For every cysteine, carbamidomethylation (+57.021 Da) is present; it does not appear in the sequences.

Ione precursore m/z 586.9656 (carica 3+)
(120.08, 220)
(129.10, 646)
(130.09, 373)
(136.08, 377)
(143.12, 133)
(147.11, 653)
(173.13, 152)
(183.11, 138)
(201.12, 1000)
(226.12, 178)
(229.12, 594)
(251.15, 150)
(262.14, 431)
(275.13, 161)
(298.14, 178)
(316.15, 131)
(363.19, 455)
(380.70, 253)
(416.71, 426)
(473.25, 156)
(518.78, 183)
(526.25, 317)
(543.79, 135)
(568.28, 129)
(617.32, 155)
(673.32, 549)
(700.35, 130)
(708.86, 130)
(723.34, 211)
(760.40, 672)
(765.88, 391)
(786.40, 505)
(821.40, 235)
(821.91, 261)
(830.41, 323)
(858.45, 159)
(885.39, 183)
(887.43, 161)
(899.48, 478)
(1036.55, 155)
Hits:
1) VENKDHHLIFYTDK: 99%
Mods: none
Formula: C80H119N21O24
Explained intensity: 76%
Protein: Biotin carboxylase (lpg1829, Q5ZUG9)
Position in protein: 570-583
Fragment ions:
(120.08, 220) = Imm-F
(129.10, 646) = y1-18
(130.09, 373) = y1-17
(136.08, 377) = Imm-Y
(143.12, 133) = unknown
(147.11, 653) = y1
(173.13, 152) = unknown
(183.11, 138) = unknown
(201.12, 1000) = a2
(226.12, 178) = unknown
(229.12, 594) = b2
(251.15, 150) = internal-HL
(262.14, 431) = y2
(275.13, 161) = internal-HH
(298.14, 178) = unknown
(316.15, 131) = unknown
(363.19, 455) = y3
(380.70, 253) = unknown
(416.71, 426) = unknown
(473.25, 156) = unknown
(518.78, 183) = y8^2
(526.25, 317) = y4
(543.79, 135) = b9^2
(568.28, 129) = b5-18
(617.32, 155) = b10^2
(673.32, 549) = y5
(700.35, 130) = y11-17^2
(708.86, 130) = y11^2
(723.34, 211) = b6
(760.40, 672) = unknown
(765.88, 391) = y12^2
(786.40, 505) = y6
(821.40, 235) = y13-18^2
(821.91, 261) = y13-17^2
(830.41, 323) = y13^2
(858.45, 159) = unknown
(885.39, 183) = unknown
(887.43, 161) = unknown
(899.48, 478) = y7
(1036.55, 155) = y8

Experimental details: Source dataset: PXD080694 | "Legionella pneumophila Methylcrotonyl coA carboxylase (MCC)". Organisms in this study: Legionella pneumophila subsp. pneumophila and Legionella pneumophila subsp. pneumophila str. Philadelphia 1. Experimental condition: strain: Philadelphia 1 (ATCC 33152); extract: StrepXT affinity purification, SDS-PAGE gel band. The digesting enzyme was trypsin. Run on Orbitrap Exploris 240.